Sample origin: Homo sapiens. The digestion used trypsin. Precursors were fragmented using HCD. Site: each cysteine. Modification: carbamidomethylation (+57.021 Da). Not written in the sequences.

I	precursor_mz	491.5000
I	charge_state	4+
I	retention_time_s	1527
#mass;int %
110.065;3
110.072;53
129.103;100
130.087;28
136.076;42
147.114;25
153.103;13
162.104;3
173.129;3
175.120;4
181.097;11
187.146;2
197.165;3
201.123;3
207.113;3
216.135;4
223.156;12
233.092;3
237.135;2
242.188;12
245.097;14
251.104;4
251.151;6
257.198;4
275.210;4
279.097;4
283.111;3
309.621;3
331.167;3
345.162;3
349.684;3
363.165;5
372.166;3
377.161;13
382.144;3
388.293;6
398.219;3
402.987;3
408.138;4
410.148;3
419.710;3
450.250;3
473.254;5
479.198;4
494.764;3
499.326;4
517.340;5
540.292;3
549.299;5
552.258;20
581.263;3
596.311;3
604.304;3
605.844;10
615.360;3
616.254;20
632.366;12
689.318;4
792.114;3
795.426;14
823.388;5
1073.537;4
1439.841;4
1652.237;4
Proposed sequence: PM(+15.99)YAHHISSKYDELKK, secure, 99%
Modified residues: oxidation on M2
Chemical formula: C88H135N23O26S
Monoisotopic mass: 1961.9669 Da
Precursor mass error: +2.0 ppm
Matched intensity: 80%
Backbone bonds with an ion: 11 of 15
Taxon: Homo sapiens
Measured neutral mass: 1961.971 Da
Order taken from the database: P1-M2, Y3-A4, S8-K10
Labelled peaks:
  147.114 y1
  275.210 y2
  388.293 y3
  517.340 y4
  632.366 y5
  795.426 y6
  398.219 y6^2+
  549.299 y9^2+
  605.844 y10^2+
  245.097 b2
  479.198 b4
  616.254 b5
  377.161 b6^2+
  129.103 y1-H2O
  130.087 y1-NH3
  257.198 y2-H2O
  499.326 y4-H2O
  540.292 y9-H2O^2+
  181.097 b2-CH4SO
  552.258 b5-CH4SO
  689.318 b6-CH4SO
  173.129 int. IS-CO
  201.123 int. IS
  216.135 int. SK
  223.156 int. HI-CO
  242.188 int. LK
  251.104 int. YD-CO
  251.151 int. HI
  279.097 int. YD
  372.166 int. YAH
  382.144 int. M(+15.99)YA
  110.072 immonium H
  136.076 immonium Y